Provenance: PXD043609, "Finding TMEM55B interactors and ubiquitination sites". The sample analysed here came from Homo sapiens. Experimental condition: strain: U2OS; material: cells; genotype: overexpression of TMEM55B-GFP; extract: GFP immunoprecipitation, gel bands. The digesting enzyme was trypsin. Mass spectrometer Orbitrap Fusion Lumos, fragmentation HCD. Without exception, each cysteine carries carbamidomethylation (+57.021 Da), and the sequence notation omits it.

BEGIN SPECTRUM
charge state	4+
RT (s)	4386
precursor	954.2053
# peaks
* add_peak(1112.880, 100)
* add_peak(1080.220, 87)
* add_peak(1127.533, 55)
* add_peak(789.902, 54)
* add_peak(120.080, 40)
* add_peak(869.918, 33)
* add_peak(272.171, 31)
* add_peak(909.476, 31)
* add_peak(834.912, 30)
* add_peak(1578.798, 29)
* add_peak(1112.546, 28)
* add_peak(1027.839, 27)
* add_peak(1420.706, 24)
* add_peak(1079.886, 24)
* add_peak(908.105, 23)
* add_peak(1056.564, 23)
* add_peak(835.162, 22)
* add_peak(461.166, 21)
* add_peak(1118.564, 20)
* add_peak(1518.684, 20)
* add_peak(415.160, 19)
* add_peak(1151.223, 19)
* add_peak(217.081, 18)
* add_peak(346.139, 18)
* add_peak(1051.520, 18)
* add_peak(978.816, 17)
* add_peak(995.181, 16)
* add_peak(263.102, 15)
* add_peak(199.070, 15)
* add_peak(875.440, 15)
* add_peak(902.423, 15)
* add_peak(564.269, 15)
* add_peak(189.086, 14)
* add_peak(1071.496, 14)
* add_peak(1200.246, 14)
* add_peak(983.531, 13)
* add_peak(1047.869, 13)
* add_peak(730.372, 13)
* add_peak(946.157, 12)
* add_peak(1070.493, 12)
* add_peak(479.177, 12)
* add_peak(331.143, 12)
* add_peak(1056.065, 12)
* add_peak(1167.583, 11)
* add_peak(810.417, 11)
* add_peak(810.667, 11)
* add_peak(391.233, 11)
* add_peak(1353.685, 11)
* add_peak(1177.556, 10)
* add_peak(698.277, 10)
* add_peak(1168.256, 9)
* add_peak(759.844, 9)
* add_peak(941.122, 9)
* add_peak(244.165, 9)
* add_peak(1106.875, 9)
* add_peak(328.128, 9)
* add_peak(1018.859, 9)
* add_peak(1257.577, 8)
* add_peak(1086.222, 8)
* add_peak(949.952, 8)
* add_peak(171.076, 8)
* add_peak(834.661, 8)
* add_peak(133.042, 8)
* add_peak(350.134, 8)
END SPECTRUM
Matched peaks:
| m/z | ion |
|---|---|
| 272.171 | y2 |
| 730.372 | y6 |
| 902.423 | y8 |
| 1127.533 | y10 |
| 564.269 | y10 2+ |
| 1518.684 | y13 |
| 759.844 | y13 2+ |
| 1112.546 | y29 3+ |
| 217.081 | b2 |
| 479.177 | b4 |
| 1420.706 | y13-H3PO4 |
| 199.070 | b2-H2O |
| 346.139 | b3-H2O |
| 461.166 | b4-H2O |
| 189.086 | a2 |
| 949.952 | precursor-NH3 4+ |
| 350.134 | int. SFD |
| 120.080 | imm F |
| 133.042 | imm C(cam) |
| 1112.880 | y29 3+ iso1 |
Suggested sequence: ESFDPSAFLVPRDPALCQHKPLT(ph)PQGDELSEPR, 0.60
Neutral mass: 3812.792 Da